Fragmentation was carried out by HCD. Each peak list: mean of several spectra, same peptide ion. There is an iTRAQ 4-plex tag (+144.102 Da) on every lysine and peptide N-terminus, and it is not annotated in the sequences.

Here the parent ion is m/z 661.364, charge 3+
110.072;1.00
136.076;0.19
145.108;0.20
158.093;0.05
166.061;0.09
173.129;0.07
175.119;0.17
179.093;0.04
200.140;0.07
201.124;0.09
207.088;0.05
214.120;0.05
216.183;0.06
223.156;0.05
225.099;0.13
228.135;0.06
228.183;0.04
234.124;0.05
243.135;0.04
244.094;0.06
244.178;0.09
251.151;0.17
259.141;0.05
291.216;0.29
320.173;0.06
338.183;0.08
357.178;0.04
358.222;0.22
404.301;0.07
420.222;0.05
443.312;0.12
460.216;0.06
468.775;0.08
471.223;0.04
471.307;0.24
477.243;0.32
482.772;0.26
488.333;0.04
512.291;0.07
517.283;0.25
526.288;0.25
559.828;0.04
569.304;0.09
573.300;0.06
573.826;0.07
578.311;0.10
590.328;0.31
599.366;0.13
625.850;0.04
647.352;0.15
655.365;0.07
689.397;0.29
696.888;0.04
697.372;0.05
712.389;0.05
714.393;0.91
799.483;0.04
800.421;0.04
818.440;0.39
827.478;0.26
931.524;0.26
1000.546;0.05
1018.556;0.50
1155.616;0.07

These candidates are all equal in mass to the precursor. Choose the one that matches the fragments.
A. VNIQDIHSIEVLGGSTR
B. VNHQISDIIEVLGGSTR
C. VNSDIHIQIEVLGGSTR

Pick A, VNIQDIHSIEVLGGSTR. Matched b and y ions by option: 20 for A, 12 for B and 13 for C.

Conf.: almost certain
Peak identities: y1 = 175.119 | y4 = 420.222 | y5 = 477.243 | y6 = 590.328 | y7 = 689.397 | y8 = 818.440 | y9 = 931.524 | y10 = 1018.556 | y11 = 1155.616 | y11++ = 578.311 | b1 = 244.178 | b2 = 358.222 | b3 = 471.307 | b4 = 599.366 | b5 = 714.393 | b6 = 827.478 | b7++ = 482.772 | b8++ = 526.288 | b10++ = 647.352 | b11++ = 696.888 | y1-NH3 = 158.093 | y2-NH3 = 259.141 | y5-NH3 = 460.216 | y6-NH3 = 573.300 | y10-H2O = 1000.546 | y11-H2O++ = 569.304 | y12-H2O++ = 625.850 | b5-NH3 = 697.372 | b8-H2O++ = 517.283 | b9-H2O++ = 573.826 | a1 = 216.183 | a3 = 443.312 | a6 = 799.483 | precursor-H2O+++ = 655.365 | int SI-CO = 173.129 | int NI-CO = 200.140 | int SI = 201.124 | int HS-H2O = 207.088 | int IH-CO = 223.156 | int HS = 225.099 | int NI = 228.135 | int IE = 243.135 | int QD = 244.094 | int IH = 251.151 | int IHS-H2O = 320.173 | int IHS = 338.183 | int IQD = 357.178 | int NIQD = 471.223 | Imm-H = 110.072 | tag ion = 145.108